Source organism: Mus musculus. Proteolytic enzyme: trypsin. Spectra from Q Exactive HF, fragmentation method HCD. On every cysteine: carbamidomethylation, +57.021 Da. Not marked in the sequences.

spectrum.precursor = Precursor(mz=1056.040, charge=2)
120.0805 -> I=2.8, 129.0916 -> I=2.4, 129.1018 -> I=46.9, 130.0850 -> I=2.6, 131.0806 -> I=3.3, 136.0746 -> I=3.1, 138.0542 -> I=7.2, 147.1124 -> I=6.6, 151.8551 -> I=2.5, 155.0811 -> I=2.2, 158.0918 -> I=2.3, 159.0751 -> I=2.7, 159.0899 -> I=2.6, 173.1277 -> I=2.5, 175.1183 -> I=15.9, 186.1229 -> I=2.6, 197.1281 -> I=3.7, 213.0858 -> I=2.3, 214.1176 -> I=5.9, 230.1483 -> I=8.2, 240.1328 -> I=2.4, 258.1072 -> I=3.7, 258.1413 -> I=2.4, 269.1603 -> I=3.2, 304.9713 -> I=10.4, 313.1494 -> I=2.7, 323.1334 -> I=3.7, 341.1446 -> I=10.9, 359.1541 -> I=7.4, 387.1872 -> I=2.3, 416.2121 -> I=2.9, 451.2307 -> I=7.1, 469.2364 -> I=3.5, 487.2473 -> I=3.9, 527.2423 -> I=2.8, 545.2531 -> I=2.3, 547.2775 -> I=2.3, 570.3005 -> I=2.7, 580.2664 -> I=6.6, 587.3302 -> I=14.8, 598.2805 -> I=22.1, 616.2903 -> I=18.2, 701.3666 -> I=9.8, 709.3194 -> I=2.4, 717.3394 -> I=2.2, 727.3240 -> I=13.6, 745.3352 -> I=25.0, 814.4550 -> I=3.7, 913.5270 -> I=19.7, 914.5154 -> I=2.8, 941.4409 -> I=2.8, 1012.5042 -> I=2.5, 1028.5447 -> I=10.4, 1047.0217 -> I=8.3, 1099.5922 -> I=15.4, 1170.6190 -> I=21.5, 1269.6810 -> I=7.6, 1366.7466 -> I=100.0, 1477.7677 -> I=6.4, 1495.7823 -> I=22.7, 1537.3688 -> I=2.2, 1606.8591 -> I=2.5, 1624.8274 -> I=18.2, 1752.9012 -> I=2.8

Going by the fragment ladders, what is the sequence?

Neutral mass 2110.065 Da (precursor m/z 1056.040, 2+).

y ladder from the C-terminus, baseline water + proton = 19.018:
y1 175.1183: +156.1005 = R
y(n) 587.3302: +412.2119 = an unread stretch
y(n) 701.3666: +114.0364 = N
y(n) 814.4550: +113.0884 = L/I
y(n) 913.5270: +99.0720 = V
y(n) 1028.5447: +115.0177 = D
y(n) 1099.5922: +71.0475 = A
y(n) 1170.6190: +71.0268 = A
y(n) 1269.6810: +99.0620 = V
y(n) 1366.7466: +97.0656 = P
y(n) 1495.7823: +129.0357 = E
y(n) 1624.8274: +129.0451 = E
Subtract the last y ion from the whole peptide (MH+): 486.25 = an unread stretch

Here is the b series, read from the N-terminus and starting from a proton (1.007):
b(n) 258.1072: +257.0999 = perhaps A + W, or C(+57.02) + P, or E + Q (order unknown)
b(n) 359.1541: +101.0469 = T
b(n) 487.2473: +128.0932 = K
b(n) 616.2903: +129.0430 = E
b(n) 745.3352: +129.0449 = E
b(n) 941.4409: +196.1057 = perhaps P + V (order unknown)

The steps fix <gap 257.0999>TKEEPVAADVLN<gap 412.2119>R, where a mass stands for residues that they leave open. I and L are not distinguished.

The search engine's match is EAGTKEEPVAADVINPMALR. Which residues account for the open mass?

EAG accounts for the 257.0999 gap (calc. 257.101).
PMAL accounts for the 412.2119 gap (calc. 412.214).
Calculated mass 2110.073 Da; observed 2110.065 Da.

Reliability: 0.99
Identified fragments:
  1366.7466 y13
  745.3352 b7
  1495.7823 y14
  598.2805 b6-H2O
  1170.6190 y11
  913.5270 y8
  1624.8274 y15
  616.2903 b6
  175.1183 y1
  1099.5922 y10
  587.3302 y5
  727.3240 b7-H2O
  341.1446 b4-H2O
  1028.5447 y9
  701.3666 y6
  1047.0217 prec-H2O 2+
  230.1483 internal-TK
  1269.6810 y12
  359.1541 b4
  1477.7677 y14-H2O
  487.2473 b5
  814.4550 y7
  258.1072 b3
  197.1281 internal-PV
  469.2364 b5-H2O
  131.0806 internal-GT-CO
  416.2121 internal-GTKE
  1752.9012 y16
  941.4409 b9
  159.0751 internal-GT
  570.3005 y5-NH3
  1012.5042 b10
  258.1413 internal-KE
  240.1328 internal-KE-H2O
  158.0918 y1-NH3
  387.1872 internal-KEE
  717.3394 a7